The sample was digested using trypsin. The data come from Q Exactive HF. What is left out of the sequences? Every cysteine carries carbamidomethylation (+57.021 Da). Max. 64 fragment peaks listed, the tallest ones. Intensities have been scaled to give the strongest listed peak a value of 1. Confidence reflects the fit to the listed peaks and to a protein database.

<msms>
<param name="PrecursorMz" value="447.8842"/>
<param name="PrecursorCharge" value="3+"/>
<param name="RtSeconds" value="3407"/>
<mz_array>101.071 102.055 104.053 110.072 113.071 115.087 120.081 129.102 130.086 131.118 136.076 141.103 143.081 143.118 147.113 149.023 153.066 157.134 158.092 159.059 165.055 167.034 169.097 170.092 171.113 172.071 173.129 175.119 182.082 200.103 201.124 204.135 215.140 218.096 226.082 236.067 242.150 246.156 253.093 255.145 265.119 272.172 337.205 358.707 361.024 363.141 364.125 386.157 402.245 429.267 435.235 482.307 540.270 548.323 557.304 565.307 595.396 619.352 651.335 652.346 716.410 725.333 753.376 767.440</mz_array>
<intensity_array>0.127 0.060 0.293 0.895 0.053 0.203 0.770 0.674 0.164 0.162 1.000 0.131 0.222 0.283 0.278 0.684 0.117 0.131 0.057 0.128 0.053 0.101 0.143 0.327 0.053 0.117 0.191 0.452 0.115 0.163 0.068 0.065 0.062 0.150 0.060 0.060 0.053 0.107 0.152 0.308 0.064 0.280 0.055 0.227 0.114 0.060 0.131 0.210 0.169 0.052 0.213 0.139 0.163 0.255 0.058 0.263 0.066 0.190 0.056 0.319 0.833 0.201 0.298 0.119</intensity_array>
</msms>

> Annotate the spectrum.
101.071 immonium Q, 104.053 immonium M, 110.072 immonium H, 136.076 immonium Y, 158.092 y1-NH3, 175.119 y1, 218.096 a2, 255.145 y2-NH3, 272.172 y2, 358.707 y6 2+, 435.235 y3, 540.270 y9-NH3 2+, 548.323 y4, 619.352 y5, 716.410 y6

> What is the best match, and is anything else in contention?
NMQDHPAIYPR
Posterior probability: 99%

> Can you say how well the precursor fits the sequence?
Taking 447.8838 as the calculated m/z, the error equals +0.9 ppm.

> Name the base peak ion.
The signal at m/z 136.076 corresponds to immonium Y, namely the immonium ion of tyrosine.

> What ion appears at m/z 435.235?
The ion y3 gives the peak at m/z 435.235; it corresponds to the last 3 residues (YPR), charge 1+.